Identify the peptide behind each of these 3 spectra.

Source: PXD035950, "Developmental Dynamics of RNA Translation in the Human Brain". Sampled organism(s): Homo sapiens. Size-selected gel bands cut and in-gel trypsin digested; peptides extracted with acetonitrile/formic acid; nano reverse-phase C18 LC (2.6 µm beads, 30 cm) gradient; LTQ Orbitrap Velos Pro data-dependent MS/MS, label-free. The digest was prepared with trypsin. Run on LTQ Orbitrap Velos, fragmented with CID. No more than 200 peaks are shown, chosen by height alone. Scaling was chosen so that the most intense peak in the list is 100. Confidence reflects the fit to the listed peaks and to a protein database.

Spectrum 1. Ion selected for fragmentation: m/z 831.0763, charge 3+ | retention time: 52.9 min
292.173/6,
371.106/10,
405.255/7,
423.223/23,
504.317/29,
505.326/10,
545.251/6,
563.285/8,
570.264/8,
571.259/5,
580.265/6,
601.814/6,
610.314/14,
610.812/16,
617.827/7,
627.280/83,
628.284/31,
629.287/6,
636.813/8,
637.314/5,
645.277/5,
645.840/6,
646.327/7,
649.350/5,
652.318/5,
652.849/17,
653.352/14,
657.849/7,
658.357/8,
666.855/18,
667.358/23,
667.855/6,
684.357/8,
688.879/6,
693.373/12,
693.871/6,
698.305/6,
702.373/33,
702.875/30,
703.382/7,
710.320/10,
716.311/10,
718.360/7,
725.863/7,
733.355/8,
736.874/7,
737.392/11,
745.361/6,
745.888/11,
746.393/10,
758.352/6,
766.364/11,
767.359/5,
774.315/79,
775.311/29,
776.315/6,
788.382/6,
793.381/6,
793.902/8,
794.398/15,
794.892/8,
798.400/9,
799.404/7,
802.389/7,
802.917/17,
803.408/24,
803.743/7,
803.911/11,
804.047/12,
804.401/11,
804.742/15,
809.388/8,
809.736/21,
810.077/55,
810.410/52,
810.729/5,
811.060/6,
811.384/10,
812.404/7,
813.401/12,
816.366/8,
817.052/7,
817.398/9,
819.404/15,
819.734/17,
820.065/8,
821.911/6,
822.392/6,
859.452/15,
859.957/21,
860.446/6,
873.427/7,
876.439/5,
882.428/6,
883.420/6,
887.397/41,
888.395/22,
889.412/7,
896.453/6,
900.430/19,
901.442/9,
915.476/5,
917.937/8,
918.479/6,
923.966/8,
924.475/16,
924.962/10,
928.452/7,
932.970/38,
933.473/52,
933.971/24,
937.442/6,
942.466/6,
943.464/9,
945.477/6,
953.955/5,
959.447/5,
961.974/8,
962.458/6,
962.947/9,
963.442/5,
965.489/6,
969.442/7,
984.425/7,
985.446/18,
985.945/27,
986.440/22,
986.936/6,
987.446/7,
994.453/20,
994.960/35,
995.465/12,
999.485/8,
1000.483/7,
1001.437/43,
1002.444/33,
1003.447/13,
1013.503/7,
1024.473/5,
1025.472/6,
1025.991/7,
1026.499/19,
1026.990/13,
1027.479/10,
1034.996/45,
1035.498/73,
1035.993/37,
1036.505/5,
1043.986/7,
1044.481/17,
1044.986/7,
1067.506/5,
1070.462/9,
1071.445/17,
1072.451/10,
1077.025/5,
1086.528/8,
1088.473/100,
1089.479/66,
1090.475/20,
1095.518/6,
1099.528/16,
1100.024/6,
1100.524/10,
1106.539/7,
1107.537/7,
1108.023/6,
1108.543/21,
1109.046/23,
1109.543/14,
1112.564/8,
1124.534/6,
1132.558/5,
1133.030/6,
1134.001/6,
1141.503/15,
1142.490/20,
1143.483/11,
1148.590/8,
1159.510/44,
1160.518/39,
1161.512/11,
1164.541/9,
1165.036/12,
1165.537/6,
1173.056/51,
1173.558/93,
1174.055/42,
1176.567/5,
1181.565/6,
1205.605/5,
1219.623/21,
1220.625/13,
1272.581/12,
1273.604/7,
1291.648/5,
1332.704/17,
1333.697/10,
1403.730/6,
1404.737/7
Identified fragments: 1088.473 is y9 | 1173.558 is b21^2 M+1 | 627.280 is y5 | 774.315 is y6 | 1035.498 is b19^2 M+1 | 1089.479 is y9 M+1 | 810.077 is precursor-64^3 M+1 | 810.410 is precursor-64^3 M+2 | 933.473 is b17^2 M+1 | 1173.056 is b21^2 | 1034.996 is b19^2 | 1159.510 is y10 | 1001.437 is y8 | 1174.055 is b21^2 M+2 | 887.397 is y7 | 1160.518 is y10 M+1 | 932.970 is b17^2 | 1035.993 is b19^2 M+2 | 994.960 is y18^2 M+1 | 1002.444 is y8 M+1 | 702.373 is b13^2 | 628.284 is y5 M+1 | 702.875 is b13^2 M+1 | 504.317 is b4 | 985.945 is y18-17^2 | 933.971 is b17^2 M+2 | 667.358 is b12^2 M+1 | 1109.046 is b20^2 M+1 | 423.223 is y3 | 986.440 is y18-17^2 M+1 | 888.395 is y7 M+1 | 809.736 is precursor-64^3 | 1108.543 is b20^2 | 1219.623 is b11 | 859.957 is b16^2 M+1 | 1142.490 is y10-17 | 1090.475 is y9 M+2 | 994.453 is y18^2 | 985.446 is y18-18^2 | 666.855 is b12^2 | 1071.445 is y9-17 | 802.917 is b15^2 | 1044.481 is y19^2 M+1 | 1332.704 is b12 | 924.475 is b17-18^2 M+1 | 1099.528 is b20-18^2 | 610.812 is b11^2 M+1 | 794.398 is b15-17^2 | 1141.503 is y10-18 | 859.452 is b16^2 | 610.314 is b11^2 | 1109.543 is b20^2 M+2 | 1003.447 is y8 M+2 | 1220.625 is b11 M+1 | 693.373 is b13-18^2 | 1165.036 is b21-17^2 M+1 | 995.465 is y18^2 M+2 | 1161.512 is y10 M+2 | 745.888 is b14^2 | 746.393 is b14^2 M+1 | 1333.697 is b12 M+1 | 1072.451 is y9-17 M+1 | 710.320 is y6-64 | 1100.524 is b20-18^2 M+2 | 1164.541 is b21-17^2 | 1070.462 is y9-18 | 923.966 is b17-18^2 | 793.902 is b15-18^2 | 570.264 is y4 | 1148.590 is b10 | 563.285 is y5-64 | 658.357 is b12-18^2 M+1 | 984.425 is y8-17 | 1404.737 is b13 M+1 | 1043.986 is y19^2 | 1025.991 is b19-18^2 | 703.382 is b13^2 M+2 | 657.849 is b12-18^2 | 1044.986 is y19^2 M+2 | 987.446 is y18-17^2 M+3 | 629.287 is y5 M+2 | 1165.537 is b21-17^2 M+2 | 1403.730 is b13 | 793.381 is y21^3 | 667.855 is b12^2 M+2 | 1100.024 is b20-18^2 M+1 | 937.442 is y8-64 | 1108.023 is y20^2 | 580.265 is y10^2 | 693.871 is b13-18^2 M+1 | 986.936 is y18-17^2 M+2 | 962.458 is y18-64^2 | 1025.472 is y9-64 M+1 | 1095.518 is y10-64 | 1024.473 is y9-64 | 571.259 is y10-18^2
Top hit: IYKVPSTETEALASNLM[Oxidation]GM[Oxidation]FEK
Confidence: 99%
Formula: C109H175N25O37S2; Mass error: +1.9 ppm; Explained intensity: 71%; Neutral mass: 2490.207 Da

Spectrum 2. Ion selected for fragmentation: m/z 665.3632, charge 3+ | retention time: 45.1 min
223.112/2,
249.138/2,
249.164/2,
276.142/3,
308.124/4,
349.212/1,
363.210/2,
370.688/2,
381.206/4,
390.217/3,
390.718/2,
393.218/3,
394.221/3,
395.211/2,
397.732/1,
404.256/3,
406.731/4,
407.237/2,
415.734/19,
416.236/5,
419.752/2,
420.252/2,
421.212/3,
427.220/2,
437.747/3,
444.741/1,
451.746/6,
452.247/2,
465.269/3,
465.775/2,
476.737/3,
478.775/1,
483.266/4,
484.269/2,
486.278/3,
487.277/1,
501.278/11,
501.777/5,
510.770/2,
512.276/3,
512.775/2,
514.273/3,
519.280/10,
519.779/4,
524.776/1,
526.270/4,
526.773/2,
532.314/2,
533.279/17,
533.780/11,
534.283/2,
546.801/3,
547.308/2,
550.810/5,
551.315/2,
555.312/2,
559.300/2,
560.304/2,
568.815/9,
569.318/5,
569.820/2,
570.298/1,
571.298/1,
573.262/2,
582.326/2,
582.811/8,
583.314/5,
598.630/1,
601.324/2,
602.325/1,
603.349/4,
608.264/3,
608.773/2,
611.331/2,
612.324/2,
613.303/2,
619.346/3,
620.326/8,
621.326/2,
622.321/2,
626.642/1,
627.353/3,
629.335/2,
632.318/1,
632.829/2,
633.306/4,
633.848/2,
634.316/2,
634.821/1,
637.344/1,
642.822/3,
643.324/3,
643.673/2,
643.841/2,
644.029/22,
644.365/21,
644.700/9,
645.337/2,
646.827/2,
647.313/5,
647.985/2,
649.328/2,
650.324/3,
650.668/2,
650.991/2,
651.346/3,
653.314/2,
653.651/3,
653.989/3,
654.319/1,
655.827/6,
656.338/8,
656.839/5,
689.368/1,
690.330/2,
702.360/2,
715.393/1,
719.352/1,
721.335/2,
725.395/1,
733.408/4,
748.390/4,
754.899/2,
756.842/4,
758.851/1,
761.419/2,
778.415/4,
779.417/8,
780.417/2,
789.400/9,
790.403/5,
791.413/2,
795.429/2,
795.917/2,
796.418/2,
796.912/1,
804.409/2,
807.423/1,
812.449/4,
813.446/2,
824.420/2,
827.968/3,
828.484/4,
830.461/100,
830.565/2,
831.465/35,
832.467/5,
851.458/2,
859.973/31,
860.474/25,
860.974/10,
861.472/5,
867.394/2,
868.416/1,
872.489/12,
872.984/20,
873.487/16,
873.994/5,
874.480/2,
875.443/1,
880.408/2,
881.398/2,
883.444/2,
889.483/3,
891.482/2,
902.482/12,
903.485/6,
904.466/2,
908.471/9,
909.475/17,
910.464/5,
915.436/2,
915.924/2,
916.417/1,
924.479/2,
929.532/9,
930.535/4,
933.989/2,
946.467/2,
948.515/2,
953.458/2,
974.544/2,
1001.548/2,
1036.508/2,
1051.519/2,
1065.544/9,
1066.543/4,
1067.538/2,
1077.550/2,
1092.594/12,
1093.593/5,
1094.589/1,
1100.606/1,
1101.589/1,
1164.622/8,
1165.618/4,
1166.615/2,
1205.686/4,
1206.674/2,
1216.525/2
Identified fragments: 830.461 is y7 | 831.465 is y7 M+1 | 859.973 is b15^2 | 860.474 is b15^2 M+1 | 644.029 is precursor-64^3 | 644.365 is precursor-64^3 M+1 | 415.734 is y7^2 | 533.279 is b9^2 | 1092.594 is y9 | 902.482 is b8 | 533.780 is b9^2 M+1 | 860.974 is b15^2 M+2 | 519.280 is y4 | 789.400 is b7 | 644.700 is precursor-64^3 M+2 | 929.532 is y8 | 1065.544 is b9 | 1164.622 is b10 | 620.326 is y5 | 582.811 is b10^2 | 451.746 is b8^2 | 903.485 is b8 M+1 | 583.314 is b10^2 M+1 | 832.467 is y7 M+2 | 416.236 is y7^2 M+1 | 790.403 is b7 M+1 | 1093.593 is y9 M+1 | 861.472 is b15^2 M+3 | 930.535 is y8 M+1 | 733.408 is y6 | 1066.543 is b9 M+1 | 1205.686 is y10 | 812.449 is y7-18 | 406.731 is y7-18^2 | 603.349 is y10^2 | 1165.618 is b10 M+1 | 633.306 is b5 | 465.269 is y8^2 | 514.273 is internal-PLM[Oxidation]GV | 276.142 is b2 | 546.801 is y9^2 | 627.353 is internal-PLM[Oxidation]GVI | 486.278 is b4 | 404.256 is y3 | 924.479 is b16^2 | 690.330 is b6 | 534.283 is b9^2 M+2 | 1001.548 is b9-64 | 395.211 is b7^2 | 465.775 is y8^2 M+1 | 1166.615 is b10 M+2 | 452.247 is b8^2 M+1 | 547.308 is y9^2 M+1 | 851.458 is b15-17^2 | 621.326 is y5 M+1 | 427.220 is internal-PLTD | 555.312 is internal-PLTDK | 795.917 is b14^2 | 791.413 is b7 M+2 | 754.899 is y13^2 | 1067.538 is b9 M+2 | 813.446 is y7-18 M+1 | 796.418 is b14^2 M+1 | 487.277 is b4 M+1 | 796.912 is b14^2 M+2 | 715.393 is y6-18 | 1094.589 is y9 M+2
Top hit: M[Oxidation]KPLM[Oxidation]GVIYVPLTDKEK
Confidence: 99%
Formula: C90H152N20O26S2; Mass error: +2.5 ppm; Explained intensity: 57%; Neutral mass: 1993.068 Da

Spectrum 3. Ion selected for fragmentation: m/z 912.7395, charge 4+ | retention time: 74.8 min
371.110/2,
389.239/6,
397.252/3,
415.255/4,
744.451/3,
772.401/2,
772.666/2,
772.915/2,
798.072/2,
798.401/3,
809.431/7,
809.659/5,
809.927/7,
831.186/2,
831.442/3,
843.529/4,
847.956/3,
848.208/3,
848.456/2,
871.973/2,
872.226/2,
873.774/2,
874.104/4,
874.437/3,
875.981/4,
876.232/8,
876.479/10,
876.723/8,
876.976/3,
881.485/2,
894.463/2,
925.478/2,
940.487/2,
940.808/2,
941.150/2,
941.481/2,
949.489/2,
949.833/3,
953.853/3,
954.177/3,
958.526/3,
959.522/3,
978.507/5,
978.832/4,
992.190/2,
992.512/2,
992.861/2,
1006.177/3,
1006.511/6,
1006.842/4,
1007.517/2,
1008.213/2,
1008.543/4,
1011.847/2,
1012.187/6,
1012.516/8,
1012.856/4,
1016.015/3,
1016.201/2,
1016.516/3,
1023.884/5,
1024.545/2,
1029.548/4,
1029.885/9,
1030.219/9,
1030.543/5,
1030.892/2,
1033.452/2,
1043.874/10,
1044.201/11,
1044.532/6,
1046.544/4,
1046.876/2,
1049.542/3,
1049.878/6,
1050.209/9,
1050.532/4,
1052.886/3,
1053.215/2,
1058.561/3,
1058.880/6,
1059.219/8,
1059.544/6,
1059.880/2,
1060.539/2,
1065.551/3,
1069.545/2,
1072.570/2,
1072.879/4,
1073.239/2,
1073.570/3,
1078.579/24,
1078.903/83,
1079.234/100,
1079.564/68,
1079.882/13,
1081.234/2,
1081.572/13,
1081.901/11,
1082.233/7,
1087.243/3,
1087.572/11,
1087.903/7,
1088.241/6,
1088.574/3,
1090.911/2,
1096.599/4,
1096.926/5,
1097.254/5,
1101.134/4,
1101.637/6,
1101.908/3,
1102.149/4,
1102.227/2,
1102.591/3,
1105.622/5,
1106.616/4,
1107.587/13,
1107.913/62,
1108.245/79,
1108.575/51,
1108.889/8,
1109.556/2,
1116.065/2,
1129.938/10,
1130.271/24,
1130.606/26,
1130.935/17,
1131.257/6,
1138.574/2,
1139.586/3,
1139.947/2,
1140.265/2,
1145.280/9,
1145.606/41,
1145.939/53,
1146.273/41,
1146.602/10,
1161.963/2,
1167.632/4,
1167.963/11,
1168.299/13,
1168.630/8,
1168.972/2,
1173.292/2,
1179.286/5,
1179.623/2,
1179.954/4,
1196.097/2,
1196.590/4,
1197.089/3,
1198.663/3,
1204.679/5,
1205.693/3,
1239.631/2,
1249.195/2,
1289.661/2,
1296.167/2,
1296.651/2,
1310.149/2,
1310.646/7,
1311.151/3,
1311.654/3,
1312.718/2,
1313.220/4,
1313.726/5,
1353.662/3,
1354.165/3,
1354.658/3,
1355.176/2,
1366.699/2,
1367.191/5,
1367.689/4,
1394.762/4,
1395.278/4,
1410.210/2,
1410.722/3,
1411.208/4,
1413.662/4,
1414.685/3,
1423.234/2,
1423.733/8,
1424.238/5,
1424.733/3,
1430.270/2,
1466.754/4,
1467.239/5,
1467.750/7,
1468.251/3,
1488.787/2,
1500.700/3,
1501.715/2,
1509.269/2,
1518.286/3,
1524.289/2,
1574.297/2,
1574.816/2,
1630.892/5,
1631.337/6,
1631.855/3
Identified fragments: 1130.606 is b32^3 M+2 | 1130.271 is b32^3 M+1 | 1078.579 is y30^3 | 1130.935 is b32^3 M+3 | 1107.587 is y31^3 | 1168.299 is b33^3 M+2 | 1087.572 is b31^3 M+1 | 1167.963 is b33^3 M+1 | 1129.938 is b32^3 | 1145.280 is y32^3 | 1050.209 is b30^3 M+2 | 1168.630 is b33^3 M+3 | 1012.516 is b29^3 M+2 | 1087.903 is b31^3 M+2 | 1310.646 is b13 | 1101.637 is y20^2 M+1 | 1049.878 is b30^3 M+1 | 1012.187 is b29^3 M+1 | 1088.241 is b31^3 M+3 | 389.239 is y3 | 1105.622 is y9 | 1204.679 is y10 | 1313.726 is y25^2 M+2 | 1106.616 is y9 M+1 | 1012.856 is b29^3 M+3 | 843.529 is y7 | 1101.134 is y20^2 | 1313.220 is y25^2 M+1 | 1167.632 is b33^3 | 415.255 is b4 | 1087.243 is b31^3 | 1205.693 is y10 M+1 | 1049.542 is b30^3 | 744.451 is y6 | 397.252 is b4-18 | 1311.654 is b13 M+1 | 772.401 is b7-18 | 1312.718 is y25^2 | 1011.847 is b29^3
Top hit: LTISPDYAYGATGHPGIIPPHATLVFDVELLKLE
Confidence: 90%
Formula: C171H263N39O49; Mass error: +0.1 ppm; Explained intensity: 20%; Neutral mass: 3646.929 Da